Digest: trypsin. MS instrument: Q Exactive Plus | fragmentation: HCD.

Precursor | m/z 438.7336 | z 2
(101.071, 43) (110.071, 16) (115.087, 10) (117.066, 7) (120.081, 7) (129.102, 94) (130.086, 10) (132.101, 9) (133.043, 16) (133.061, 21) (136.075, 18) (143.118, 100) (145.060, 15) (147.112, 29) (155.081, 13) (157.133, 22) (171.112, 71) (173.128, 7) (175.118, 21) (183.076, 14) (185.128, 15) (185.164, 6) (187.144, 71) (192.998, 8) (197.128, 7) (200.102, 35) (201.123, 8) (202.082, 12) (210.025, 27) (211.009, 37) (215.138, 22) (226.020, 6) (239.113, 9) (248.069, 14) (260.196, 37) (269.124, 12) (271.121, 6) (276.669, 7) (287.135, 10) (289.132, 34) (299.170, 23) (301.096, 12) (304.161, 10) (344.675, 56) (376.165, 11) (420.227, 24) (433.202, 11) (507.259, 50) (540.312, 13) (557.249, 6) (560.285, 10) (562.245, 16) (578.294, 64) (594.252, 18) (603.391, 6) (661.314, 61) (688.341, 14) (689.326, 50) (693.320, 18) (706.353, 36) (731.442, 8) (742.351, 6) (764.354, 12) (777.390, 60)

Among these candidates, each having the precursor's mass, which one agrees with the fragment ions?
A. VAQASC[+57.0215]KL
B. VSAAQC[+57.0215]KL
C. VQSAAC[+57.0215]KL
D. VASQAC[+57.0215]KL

VAQASC[+57.0215]KL, option A. Ion types: b and y; matched: 9 for A, 4 for B, 4 for C and 6 for D.

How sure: firm, 99%
Fragment annotation: 101.071 imm Q, 132.101 y1, 133.043 imm C(cam), 143.118 a2, 171.112 b2, 260.196 y2, 269.124 internal-QAS-H2O, 287.135 internal-QAS, 299.170 b3, 344.675 y6-H2O²⁺, 376.165 internal-SC[+57.0215]K, 420.227 y3, 507.259 y4, 560.285 y5-H2O, 578.294 y5, 688.341 y6-H2O, 689.326 y6-NH3, 706.353 y6, 777.390 y7